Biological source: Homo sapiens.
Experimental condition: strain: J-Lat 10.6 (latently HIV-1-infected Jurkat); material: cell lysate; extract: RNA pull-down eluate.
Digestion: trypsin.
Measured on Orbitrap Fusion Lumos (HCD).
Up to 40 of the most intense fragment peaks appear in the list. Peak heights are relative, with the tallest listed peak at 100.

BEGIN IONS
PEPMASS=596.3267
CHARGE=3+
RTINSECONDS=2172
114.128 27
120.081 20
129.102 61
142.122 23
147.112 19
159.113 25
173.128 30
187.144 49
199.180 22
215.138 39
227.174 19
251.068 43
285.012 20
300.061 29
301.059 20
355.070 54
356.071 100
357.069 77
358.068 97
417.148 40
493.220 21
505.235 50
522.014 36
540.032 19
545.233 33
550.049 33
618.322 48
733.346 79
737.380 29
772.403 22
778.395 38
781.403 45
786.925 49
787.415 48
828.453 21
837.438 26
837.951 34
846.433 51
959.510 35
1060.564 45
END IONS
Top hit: LTVGNNKTLLDIDNTR
How sure: 99%
Runners-up: -
Theoretical neutral mass: 1785.9585 Da
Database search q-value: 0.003
Protein match: Keratin, type I cytoskeletal 9 (KRT9, P35527)
Observed mass: 1785.958 Da
Specificity: one end was not made by the enzyme
Interpreted peaks: {"187.144": "a2", "215.138": "b2", "505.235": "y4", "618.322": "y5", "733.346": "y6", "737.380": "y13^2", "778.395": "y14-NH3^2", "786.925": "y14^2", "828.453": "b8", "837.438": "y15^2", "846.433": "y7", "959.510": "y8", "1060.564": "y9"}